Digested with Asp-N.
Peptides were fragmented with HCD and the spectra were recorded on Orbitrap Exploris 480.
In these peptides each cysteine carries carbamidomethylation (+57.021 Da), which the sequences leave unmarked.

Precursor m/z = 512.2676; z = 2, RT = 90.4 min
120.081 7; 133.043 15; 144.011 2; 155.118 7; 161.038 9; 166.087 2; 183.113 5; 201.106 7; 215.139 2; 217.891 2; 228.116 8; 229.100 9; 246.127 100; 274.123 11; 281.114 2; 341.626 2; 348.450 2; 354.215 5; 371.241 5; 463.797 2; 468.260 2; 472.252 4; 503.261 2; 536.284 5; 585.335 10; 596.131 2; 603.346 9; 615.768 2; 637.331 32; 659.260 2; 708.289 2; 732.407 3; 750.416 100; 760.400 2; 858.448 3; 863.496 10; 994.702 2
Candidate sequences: {"CILTRVDF": "99%"}
Modifications: only the fixed ones
Molecular formula: C45H74N12O13S
Matched intensity: 77%
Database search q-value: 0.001
Measured neutral mass: 1022.521 Da
Peak identities:
120.081 7 (imm(F)); 133.043 15 (a1); 144.011 2 (?); 155.118 7 (?); 161.038 9 (?); 166.087 2 (y1); 183.113 5 (?); 201.106 7 (?); 215.139 2 (int. LT); 217.891 2 (?); 228.116 8 (?); 229.100 9 (?); 246.127 100 (a2); 274.123 11 (b2); 281.114 2 (y2); 341.626 2 (?); 348.450 2 (?); 354.215 5 (?); 371.241 5 (int. LTR); 463.797 2 (?); 468.260 2 (?); 472.252 4 (int. TRVD); 503.261 2 (precursor-H2O 2+); 536.284 5 (y4); 585.335 10 (?); 596.131 2 (?); 603.346 9 (?); 615.768 2 (?); 637.331 32 (y5); 659.260 2 (?); 708.289 2 (?); 732.407 3 (y6-H2O); 750.416 100 (y6); 760.400 2 (?); 858.448 3 (b7); 863.496 10 (y7); 994.702 2 (?)